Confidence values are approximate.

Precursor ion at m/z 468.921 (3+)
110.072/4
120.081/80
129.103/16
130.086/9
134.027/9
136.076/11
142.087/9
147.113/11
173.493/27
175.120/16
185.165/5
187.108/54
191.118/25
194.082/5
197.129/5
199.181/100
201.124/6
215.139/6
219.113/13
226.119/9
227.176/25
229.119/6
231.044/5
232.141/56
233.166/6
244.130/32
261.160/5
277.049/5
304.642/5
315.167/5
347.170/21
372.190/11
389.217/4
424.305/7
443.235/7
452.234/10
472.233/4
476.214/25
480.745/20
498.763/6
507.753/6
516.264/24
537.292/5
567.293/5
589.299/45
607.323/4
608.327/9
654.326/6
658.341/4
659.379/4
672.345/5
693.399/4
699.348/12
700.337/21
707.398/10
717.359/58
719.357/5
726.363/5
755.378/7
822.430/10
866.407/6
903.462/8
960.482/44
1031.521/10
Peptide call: LIFAGK[Carboxymethyl]QLEDGR [likely]
Peak assignments: immonium F (120.08), y1 (175.12), internal-FA-CO (191.12), a2 (199.18), internal-FA (219.11), b2 (227.18), y2 (232.14), internal-IF-CO (233.17), internal-GK[Carboxymethyl] (244.13), internal-IF (261.16), internal-K[Carboxymethyl]Q (315.17), y3 (347.17), internal-GK[Carboxymethyl]Q (372.19), y7^2 (452.23), y8-NH3^2 (472.23), y4 (476.21), y8^2 (480.75), y9-NH3^2 (507.75), y9^2 (516.26), y5 (589.30), y6-H2O (699.35), y6-NH3 (700.34), y6 (717.36), y7 (903.46), y8 (960.48), y9 (1031.52)

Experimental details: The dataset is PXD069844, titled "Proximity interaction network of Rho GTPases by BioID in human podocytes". Biological source: Homo sapiens. Conditions of this sample: material: immortalized podocytes, streptavidin pulldown; treatment: BioID bait Rac1; genotype: wild type. Enzyme used for proteolysis: trypsin. The instrument used was Orbitrap Fusion.